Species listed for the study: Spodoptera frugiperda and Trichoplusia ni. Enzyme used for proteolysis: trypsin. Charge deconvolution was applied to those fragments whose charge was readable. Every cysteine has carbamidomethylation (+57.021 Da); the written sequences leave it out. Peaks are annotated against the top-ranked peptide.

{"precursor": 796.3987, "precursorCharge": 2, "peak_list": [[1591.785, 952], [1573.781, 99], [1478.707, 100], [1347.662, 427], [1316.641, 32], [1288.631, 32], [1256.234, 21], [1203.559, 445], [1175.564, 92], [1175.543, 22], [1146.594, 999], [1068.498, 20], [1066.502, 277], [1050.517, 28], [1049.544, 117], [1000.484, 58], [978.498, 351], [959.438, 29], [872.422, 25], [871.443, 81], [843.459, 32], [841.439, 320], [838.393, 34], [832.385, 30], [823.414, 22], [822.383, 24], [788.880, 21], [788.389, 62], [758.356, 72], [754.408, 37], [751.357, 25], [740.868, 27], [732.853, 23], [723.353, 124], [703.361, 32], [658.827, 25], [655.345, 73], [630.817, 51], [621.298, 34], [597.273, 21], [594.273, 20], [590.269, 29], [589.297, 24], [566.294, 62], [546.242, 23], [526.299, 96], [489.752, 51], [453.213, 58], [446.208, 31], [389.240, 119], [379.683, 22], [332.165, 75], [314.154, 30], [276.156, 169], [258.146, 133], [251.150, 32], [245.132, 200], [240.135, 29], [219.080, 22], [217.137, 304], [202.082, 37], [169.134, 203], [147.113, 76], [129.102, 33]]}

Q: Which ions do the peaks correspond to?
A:
y1-H2O: 129.10
y1: 147.11
internal SN: 202.08
a2: 217.14
internal MS: 219.08
b2: 245.13
internal HI: 251.15
y2-H2O: 258.15
y2: 276.16
b3-H2O: 314.15
b3: 332.17
y3: 389.24
b4: 446.21
internal HSVE: 453.21
y8++: 489.75
y4: 526.30
b6-NH3: 597.27
internal PAHSVE: 621.30
y11++: 630.82
y5: 655.35
b12++: 658.83
b13++: 723.35
b7: 751.36
y6: 754.41
b8: 838.39
y7: 841.44
y8: 978.50
y9: 1049.54
b10: 1066.50
y10: 1146.59
a11: 1175.56
b11: 1203.56
b12: 1316.64
y12: 1347.66
y13: 1478.71
parent: 1591.79

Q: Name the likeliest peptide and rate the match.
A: LMSNPAHSVEHIEK
Probability: 0.99

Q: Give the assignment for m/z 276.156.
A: m/z: 276.156 | Ion: y2 | Description: the last 2 residues (EK), charge 1+

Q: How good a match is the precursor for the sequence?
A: +0.3 ppm, based on a calculated m/z of 796.3985.

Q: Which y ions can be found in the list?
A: y1, y2, y3, y4, y5, y6, y7, y8, y9, y10, y11, y12 and y13.